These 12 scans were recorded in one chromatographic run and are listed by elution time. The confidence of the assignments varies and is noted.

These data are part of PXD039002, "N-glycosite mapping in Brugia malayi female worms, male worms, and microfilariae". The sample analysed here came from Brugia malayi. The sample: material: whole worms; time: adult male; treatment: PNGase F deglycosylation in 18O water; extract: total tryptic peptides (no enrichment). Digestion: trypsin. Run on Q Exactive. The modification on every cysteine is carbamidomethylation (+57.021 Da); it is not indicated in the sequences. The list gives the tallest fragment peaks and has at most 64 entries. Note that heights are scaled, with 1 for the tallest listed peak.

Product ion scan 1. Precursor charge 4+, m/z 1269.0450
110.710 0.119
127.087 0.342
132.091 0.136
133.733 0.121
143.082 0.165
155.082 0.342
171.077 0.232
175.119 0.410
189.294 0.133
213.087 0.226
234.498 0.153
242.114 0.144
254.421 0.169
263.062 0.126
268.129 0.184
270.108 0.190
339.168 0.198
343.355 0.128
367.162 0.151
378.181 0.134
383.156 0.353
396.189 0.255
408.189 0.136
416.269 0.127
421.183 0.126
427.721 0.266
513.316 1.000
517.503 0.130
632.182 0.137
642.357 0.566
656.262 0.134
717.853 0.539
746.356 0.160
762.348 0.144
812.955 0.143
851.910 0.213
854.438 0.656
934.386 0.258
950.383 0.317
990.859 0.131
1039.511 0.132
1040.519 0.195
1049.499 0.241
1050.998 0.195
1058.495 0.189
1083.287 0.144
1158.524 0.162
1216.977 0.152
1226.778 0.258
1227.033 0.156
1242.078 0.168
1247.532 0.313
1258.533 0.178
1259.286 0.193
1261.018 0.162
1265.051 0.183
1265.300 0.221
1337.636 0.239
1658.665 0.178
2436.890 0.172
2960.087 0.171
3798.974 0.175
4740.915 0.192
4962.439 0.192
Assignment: no confident match

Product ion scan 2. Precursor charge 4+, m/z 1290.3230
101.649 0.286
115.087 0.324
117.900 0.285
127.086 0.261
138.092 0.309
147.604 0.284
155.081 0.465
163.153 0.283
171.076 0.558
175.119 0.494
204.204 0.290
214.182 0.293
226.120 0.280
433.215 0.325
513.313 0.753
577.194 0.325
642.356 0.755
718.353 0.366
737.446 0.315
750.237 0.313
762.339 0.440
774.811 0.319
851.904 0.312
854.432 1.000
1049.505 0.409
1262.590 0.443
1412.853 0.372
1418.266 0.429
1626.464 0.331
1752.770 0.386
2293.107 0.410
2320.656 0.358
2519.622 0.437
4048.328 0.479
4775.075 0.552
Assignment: none found

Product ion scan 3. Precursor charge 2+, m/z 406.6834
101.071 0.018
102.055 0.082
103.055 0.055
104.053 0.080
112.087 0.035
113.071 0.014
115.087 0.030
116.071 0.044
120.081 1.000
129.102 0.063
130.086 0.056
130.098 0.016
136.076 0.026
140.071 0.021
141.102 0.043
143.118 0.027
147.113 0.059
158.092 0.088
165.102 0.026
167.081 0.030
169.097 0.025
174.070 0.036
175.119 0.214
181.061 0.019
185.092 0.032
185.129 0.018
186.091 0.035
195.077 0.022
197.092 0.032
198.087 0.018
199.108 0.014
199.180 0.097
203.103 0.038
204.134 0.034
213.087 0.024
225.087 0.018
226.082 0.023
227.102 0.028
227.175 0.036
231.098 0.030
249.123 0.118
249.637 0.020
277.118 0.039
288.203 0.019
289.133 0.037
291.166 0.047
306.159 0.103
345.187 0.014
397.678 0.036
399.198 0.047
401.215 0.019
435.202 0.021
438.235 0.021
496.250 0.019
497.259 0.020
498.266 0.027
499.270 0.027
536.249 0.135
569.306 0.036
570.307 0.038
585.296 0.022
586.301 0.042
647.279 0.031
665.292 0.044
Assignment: unassigned

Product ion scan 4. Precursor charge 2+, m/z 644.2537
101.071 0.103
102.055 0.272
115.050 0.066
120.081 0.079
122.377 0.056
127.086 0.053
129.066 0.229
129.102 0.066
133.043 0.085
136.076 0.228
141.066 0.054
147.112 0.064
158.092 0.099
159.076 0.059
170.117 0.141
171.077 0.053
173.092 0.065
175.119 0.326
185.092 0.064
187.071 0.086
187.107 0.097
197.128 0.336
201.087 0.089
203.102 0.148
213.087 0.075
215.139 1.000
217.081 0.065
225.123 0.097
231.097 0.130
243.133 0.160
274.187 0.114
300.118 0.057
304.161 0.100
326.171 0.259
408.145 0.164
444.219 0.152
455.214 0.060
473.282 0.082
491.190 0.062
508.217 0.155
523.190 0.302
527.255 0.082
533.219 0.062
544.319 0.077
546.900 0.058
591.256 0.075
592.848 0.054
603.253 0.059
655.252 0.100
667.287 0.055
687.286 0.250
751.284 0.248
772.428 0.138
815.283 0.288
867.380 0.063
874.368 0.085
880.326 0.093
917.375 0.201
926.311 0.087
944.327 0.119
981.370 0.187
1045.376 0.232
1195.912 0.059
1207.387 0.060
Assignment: EITECM[Oxidation]GM[Oxidation]ER, probability 99%
Order not shown by the fragments: E1-I2, G7-M8
Fragment ions: 215.139 = a2; 175.119 = y1; 523.190 = y8^2; 815.283 = y6; 102.055 = a1; 326.171 = b3-18; 751.284 = y6-64; 1045.376 = y8; 981.370 = y8-64; 408.145 = y6^2; 243.133 = b2; 508.217 = y4; 444.219 = y4-64; 203.102 = TE-28 internal; 231.097 = TE internal; 944.327 = y7; 655.252 = y5; 304.161 = y2; 158.092 = y1-17; 225.123 = b2-18; 880.326 = y7-64; 926.311 = y7-18; 133.043 = immonium C(cam); 213.087 = TE-18 internal; 591.256 = y5-64; 491.190 = y4-17; 455.214 = b4-18

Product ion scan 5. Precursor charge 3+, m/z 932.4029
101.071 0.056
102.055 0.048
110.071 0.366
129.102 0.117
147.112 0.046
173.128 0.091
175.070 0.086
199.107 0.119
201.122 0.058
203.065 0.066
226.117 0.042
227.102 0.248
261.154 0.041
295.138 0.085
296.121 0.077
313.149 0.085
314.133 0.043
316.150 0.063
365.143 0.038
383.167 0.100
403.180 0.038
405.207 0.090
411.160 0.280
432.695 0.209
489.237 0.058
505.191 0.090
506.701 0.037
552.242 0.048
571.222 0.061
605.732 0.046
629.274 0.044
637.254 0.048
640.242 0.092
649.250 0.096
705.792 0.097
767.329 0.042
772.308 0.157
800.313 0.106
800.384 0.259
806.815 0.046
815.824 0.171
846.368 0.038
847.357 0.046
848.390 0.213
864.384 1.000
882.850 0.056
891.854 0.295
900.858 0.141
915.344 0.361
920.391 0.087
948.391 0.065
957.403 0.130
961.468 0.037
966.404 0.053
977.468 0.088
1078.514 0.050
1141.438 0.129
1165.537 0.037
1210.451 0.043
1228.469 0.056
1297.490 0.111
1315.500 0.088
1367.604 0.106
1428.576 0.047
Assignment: DSAHPEYDPESSIDSSTIPSQM[Oxidation]GSNK, probability 99%
Organism: Brugia malayi
Order not shown by the fragments: D1-S2, A3-H4, P5-E6, S20-Q21, G23-S24
Fragment ions: 864.384 = y8; 110.071 = immonium H; 915.344 = b8; 411.160 = b4; 800.384 = y8-64; 227.102 = PE internal; 432.695 = y8^2; 815.824 = b15^2; 772.308 = b14^2; 900.858 = b17-18^2; 957.403 = b18-18^2; 1141.438 = b10; 199.107 = PE-28 internal; 129.102 = y1-18; 1297.490 = b12-18; 800.313 = b7; 1367.604 = y13; 383.167 = a4; 705.792 = b13-18^2; 649.250 = b12-18^2; 173.128 = SI-28 internal; 405.207 = y4; 505.191 = PEYD internal; 1315.500 = b12; 977.468 = y9; 175.070 = a2; 313.149 = PSQ internal; 295.138 = PSQ-18 internal; 296.121 = PES-18 internal; 203.065 = b2; 316.150 = SID internal; 571.222 = b10^2; 201.122 = SI internal; 489.237 = y9^2; 101.071 = immonium Q; 1228.469 = b11; 966.404 = b18^2; 1078.514 = y10; 637.254 = b6; 552.242 = y5; 102.055 = immonium E; 1428.576 = b13; 605.732 = b11-18^2; 806.815 = b15-18^2; 847.357 = y8-17; 147.112 = y1; 629.274 = PESSID internal; 1210.451 = b11-18; 314.133 = PES internal; 767.329 = y7; 261.154 = y2; 846.368 = y8-18; 403.180 = SSID internal; 506.701 = b9^2; 1165.537 = y11

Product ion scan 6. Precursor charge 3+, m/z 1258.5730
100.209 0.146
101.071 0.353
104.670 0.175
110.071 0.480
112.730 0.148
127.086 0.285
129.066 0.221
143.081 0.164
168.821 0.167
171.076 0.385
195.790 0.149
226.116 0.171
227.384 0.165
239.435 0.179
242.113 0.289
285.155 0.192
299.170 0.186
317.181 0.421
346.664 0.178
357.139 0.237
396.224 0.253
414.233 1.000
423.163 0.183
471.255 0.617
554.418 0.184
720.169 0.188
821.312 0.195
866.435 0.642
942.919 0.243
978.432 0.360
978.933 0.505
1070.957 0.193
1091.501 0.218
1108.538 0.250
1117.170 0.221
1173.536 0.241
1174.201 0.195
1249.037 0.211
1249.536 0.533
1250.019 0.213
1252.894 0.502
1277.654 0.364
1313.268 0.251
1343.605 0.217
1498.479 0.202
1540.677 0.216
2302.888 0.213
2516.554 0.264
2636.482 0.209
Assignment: no confident match

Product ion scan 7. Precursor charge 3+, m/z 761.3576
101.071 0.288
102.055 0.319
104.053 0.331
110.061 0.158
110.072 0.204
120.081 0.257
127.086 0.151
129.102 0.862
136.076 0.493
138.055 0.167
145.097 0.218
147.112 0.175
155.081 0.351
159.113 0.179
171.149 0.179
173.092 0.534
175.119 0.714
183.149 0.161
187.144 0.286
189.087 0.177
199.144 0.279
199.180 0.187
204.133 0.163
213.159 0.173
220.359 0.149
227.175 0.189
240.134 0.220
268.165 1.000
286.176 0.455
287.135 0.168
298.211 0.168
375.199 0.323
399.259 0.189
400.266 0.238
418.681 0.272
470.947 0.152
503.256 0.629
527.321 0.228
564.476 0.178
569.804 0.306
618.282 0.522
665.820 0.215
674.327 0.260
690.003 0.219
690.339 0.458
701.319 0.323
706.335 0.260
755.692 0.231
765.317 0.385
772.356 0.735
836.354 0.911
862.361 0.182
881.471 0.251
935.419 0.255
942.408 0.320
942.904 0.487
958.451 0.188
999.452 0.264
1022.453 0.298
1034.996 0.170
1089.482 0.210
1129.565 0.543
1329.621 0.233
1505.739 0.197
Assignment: ATLLQSEKEEMSVAM[Oxidation]DQAER, probability 99%
Order not shown by the fragments: A1-T2, S6-E10, A18-E19
Fragment ions: 268.165 = b3-18; 836.354 = y7; 772.356 = y7-64; 175.119 = y1; 503.256 = y4; 1129.565 = b10; 173.092 = b2; 618.282 = y5; 942.904 = y16^2 13C; 286.176 = b3; 765.317 = y6; 155.081 = b2-18; 104.053 = immonium M; 375.199 = y3; 701.319 = y6-64; 942.408 = y16^2; 102.055 = immonium E; 1022.453 = y9; 101.071 = immonium Q; 418.681 = y7^2; 674.327 = b12^2; 935.419 = y8; 1329.621 = b12-18; 527.321 = b5; 145.097 = a2; 227.175 = LL internal; 399.259 = b4; 958.451 = y9-64; 199.180 = LL-28 internal; 287.135 = y2-17

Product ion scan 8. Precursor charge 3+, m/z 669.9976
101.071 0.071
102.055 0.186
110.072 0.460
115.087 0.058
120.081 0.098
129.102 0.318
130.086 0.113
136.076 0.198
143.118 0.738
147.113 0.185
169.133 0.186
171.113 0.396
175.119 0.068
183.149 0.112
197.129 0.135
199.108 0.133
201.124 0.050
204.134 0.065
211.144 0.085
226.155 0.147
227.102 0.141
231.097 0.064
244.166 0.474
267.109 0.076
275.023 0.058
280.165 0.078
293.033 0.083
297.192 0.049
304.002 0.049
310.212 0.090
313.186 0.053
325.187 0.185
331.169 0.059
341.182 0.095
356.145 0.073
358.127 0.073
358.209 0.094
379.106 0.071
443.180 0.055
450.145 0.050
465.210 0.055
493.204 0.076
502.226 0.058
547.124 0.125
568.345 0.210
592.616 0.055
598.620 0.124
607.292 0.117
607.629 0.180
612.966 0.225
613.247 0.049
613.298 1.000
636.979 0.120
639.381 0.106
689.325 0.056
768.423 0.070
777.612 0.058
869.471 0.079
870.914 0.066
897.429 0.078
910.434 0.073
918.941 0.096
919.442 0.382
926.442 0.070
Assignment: not identified

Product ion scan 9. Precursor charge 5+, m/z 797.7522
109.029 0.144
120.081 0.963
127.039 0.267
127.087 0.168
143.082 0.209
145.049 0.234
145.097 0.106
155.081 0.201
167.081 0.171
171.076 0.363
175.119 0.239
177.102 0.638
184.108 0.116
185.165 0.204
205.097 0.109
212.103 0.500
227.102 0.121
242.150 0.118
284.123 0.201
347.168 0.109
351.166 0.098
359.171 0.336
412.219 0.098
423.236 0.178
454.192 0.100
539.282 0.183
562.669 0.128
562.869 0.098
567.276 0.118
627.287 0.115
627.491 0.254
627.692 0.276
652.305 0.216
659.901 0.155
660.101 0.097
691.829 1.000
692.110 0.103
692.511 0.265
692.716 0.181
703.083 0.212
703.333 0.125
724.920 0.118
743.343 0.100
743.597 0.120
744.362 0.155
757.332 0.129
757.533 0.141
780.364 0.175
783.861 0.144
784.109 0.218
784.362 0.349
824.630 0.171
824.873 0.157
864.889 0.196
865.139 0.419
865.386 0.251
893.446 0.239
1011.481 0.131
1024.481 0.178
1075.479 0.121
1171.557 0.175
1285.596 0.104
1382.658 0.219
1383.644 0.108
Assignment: no reliable match

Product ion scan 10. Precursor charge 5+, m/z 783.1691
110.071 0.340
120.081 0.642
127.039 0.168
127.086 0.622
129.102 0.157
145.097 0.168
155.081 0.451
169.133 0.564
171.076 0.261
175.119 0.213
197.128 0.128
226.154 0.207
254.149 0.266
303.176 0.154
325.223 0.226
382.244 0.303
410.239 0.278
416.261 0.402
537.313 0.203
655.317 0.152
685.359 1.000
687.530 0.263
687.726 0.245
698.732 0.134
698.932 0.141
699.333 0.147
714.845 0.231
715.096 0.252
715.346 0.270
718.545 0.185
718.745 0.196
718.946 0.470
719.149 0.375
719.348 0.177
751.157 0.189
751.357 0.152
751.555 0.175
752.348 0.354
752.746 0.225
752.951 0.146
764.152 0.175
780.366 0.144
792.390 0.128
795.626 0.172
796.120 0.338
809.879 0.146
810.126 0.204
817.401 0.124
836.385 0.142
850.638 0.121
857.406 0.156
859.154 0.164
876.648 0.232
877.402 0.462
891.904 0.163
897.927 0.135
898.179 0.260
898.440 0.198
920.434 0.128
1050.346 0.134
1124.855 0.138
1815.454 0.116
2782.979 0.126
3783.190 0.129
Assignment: unknown

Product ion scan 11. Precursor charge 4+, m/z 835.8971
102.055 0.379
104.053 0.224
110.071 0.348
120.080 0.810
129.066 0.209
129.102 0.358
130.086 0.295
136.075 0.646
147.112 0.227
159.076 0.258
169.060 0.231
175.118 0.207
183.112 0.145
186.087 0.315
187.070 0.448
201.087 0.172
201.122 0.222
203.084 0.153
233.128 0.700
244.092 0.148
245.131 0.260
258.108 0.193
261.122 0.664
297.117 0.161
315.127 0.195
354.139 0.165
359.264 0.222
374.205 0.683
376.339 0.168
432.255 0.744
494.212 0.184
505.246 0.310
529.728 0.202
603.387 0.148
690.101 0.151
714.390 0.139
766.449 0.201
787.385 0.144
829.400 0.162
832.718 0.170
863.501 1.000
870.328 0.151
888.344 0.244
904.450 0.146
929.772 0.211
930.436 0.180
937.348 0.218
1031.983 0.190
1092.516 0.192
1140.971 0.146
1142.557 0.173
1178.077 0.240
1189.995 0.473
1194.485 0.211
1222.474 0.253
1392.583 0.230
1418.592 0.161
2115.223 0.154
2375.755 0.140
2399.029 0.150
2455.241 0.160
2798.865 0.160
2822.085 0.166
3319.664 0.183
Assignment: MAEGQGEGQVAVVEYRDEEDGEVPYLMLVK, probability 90%
Order not shown by the fragments: M1-A2, E3-Q9, V10-V12, V13-E22, L26-M27, L28-V29
Fragment ions: 863.501 = y7; 432.255 = y7^2; 374.205 = PYL internal; 136.075 = immonium Y; 1189.995 = b22^2; 102.055 = immonium E; 129.102 = y1-18; 505.246 = PYLM internal; 130.086 = y1-17; 888.344 = b9; 147.112 = y1; 104.053 = immonium M; 359.264 = y3; 766.449 = y6; 315.127 = EGQ internal; 258.108 = AEG internal; 1092.516 = y18^2; 297.117 = EGQ-18 internal; 203.084 = b2; 870.328 = b9-18; 603.387 = y5; 244.092 = GEG internal

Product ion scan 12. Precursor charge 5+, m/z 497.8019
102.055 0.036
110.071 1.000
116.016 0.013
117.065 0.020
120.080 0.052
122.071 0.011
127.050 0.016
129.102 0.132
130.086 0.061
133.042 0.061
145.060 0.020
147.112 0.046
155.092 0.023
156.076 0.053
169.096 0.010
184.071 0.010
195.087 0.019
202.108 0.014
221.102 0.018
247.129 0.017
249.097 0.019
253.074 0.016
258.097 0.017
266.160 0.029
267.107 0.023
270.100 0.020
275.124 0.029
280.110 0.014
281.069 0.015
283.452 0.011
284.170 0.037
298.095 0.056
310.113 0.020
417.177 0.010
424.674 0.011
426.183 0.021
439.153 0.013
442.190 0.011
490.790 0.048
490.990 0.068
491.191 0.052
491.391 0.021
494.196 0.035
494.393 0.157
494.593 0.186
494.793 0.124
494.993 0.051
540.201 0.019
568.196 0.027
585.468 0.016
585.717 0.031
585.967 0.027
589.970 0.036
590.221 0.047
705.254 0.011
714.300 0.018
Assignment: KGSGEHCHCFCHHHGDEEHK, probability 60%
Fragment ions: 110.071 = immonium H; 494.593 = p-17^5 13C; 494.393 = p-17^5; 129.102 = y1-18; 494.793 = p-17^5 13C2; 130.086 = y1-17; 133.042 = immonium C(cam); 298.095 = HC internal; 120.080 = immonium F; 494.993 = p-17^5 13C3; 147.112 = y1; 284.170 = y2; 102.055 = immonium E; 494.196 = p-18^5; 275.124 = HH internal; 266.160 = y2-18; 267.107 = EH internal; 426.183 = y7^2; 117.065 = GS-28 internal; 270.100 = HC-28 internal; 145.060 = GS internal; 310.113 = HGD internal; 249.097 = EH-18 internal; 195.087 = HG internal; 714.300 = y6; 247.129 = HH-28 internal; 127.050 = GS-18 internal; 442.190 = b5-17; 417.177 = y7-18^2; 169.096 = b2-17